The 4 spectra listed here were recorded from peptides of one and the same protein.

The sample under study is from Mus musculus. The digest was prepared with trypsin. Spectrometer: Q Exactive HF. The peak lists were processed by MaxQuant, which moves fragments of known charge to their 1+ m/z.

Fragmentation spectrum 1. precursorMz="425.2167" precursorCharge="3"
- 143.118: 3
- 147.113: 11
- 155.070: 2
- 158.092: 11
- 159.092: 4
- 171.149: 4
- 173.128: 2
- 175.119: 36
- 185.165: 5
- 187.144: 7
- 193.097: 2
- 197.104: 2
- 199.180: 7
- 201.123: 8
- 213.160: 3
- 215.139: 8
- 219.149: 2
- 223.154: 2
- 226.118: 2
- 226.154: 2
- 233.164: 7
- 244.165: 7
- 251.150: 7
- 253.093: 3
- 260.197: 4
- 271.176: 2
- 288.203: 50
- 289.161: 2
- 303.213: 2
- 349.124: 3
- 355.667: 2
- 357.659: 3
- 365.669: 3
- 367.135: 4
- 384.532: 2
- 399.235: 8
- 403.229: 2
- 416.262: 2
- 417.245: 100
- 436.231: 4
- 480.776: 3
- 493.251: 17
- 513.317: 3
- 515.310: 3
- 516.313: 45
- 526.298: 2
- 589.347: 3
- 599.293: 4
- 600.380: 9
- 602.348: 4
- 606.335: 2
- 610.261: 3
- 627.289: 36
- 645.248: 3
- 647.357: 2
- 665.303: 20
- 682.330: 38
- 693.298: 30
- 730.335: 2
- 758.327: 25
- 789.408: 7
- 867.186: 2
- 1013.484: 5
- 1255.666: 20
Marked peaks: 158.092: y1-17, 175.119: y1, 223.154: int. LH-28, 233.164: a2, 251.150: int. LH, 253.093: int. HD, 271.176: y2-17, 288.203: y2, 367.135: int. HDN, 399.235: y3-18, 417.245: y3, 516.313: y4, 599.293: a5, 610.261: b5-17, 627.289: b5, 647.357: y5, 730.335: a6, 758.327: b6, 1013.484: y8
Proposed peptide: FLHDNMVEIR (high, 99%)

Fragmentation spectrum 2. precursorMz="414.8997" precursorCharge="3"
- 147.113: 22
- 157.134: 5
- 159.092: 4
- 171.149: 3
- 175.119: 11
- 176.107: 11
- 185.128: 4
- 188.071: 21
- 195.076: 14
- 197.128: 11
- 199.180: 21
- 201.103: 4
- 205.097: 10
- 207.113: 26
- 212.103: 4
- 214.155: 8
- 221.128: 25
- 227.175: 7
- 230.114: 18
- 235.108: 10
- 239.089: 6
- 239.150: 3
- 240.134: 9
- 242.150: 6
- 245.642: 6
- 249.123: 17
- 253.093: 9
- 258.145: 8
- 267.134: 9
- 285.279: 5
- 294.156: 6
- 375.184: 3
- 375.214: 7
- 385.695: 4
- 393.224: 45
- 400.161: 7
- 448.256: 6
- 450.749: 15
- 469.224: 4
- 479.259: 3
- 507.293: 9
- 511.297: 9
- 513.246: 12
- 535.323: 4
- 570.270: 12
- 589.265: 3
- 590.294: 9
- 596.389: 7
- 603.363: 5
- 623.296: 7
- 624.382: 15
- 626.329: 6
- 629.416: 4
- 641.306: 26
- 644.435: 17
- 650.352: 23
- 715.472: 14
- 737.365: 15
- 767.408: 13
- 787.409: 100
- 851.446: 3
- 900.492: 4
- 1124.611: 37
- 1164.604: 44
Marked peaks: 147.113: y1, 212.103: b2-18, 230.114: b2, 258.145: y2-17, 385.695: y6-17^2, 400.161: int. HDF, 450.749: y7^2, 479.259: int. IIHD, 507.293: y8^2, 513.246: int. IHDF, 535.323: y4, 650.352: y5, 787.409: y6, 900.492: y7, 1124.611: y9-17
Proposed peptide: TQIIHDFLQK (high, 99%)

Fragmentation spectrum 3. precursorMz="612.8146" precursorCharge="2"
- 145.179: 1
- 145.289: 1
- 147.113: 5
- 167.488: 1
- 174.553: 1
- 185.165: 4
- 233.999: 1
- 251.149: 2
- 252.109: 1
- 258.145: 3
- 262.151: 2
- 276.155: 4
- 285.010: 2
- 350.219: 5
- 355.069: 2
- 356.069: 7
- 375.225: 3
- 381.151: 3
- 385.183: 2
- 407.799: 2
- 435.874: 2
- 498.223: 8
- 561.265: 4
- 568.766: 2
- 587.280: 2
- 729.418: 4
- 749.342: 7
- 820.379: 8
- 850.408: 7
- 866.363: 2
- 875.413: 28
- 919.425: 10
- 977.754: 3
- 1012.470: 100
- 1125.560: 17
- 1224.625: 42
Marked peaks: 147.113: y1, 185.165: a2, 251.149: int. LH, 252.109: int. HN, 258.145: y2-18, 276.155: y2, 350.219: b3, 375.225: y3, 381.151: int. HNE, 498.223: y8-17^2, 850.408: b7, 875.413: y7, 1012.470: y8, 1125.560: y9, 1224.625: precursor
Proposed peptide: VLHNEQEVEK (high, 99%)

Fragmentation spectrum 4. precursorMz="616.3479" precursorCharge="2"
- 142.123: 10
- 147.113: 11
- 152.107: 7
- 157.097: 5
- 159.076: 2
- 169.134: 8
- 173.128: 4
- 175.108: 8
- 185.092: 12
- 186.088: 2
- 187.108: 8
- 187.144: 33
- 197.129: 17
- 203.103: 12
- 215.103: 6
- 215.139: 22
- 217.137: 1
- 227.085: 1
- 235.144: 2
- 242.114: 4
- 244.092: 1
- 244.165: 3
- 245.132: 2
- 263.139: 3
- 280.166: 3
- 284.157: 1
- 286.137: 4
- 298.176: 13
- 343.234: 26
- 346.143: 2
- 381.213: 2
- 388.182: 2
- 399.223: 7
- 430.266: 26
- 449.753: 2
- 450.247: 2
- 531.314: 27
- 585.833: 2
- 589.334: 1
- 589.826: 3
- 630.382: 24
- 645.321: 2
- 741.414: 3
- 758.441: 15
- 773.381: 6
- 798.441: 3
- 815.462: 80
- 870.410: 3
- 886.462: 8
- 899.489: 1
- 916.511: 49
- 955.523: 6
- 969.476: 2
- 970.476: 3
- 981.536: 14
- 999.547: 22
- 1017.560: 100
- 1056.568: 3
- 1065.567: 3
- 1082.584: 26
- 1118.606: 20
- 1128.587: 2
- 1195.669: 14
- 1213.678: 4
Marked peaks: 147.113: y1, 157.097: int. SP-28, 159.076: int. TG, 175.108: int. TT-28, 185.092: int. SP, 186.088: int. GQ, 187.144: a2, 197.129: b2-18, 203.103: int. TT, 215.139: b2, 298.176: b3-18, 343.234: y3, 388.182: int. TTGQ, 399.223: b4-18, 430.266: y4, 449.753: y9-18^2, 450.247: y9-17^2, 531.314: y5, 630.382: y6, 741.414: y7-17, 758.441: y7, 798.441: y8-17, 815.462: y8, 899.489: y9-17, 916.511: y9, 999.547: y10-18, 1017.560: y10, 1118.606: y11
Proposed peptide: LTTTGQVTSPVK (high, 99%)

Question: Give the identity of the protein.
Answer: DNA ligase 3 (Lig3, P97386).

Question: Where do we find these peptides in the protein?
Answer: LTTTGQVTSPVK (203-214), TQIIHDFLQK (285-294), VLHNEQEVEK (459-468), FLHDNMVEIR (621-630).

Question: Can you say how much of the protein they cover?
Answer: They account for 42 of the protein's 1015 residues (4%).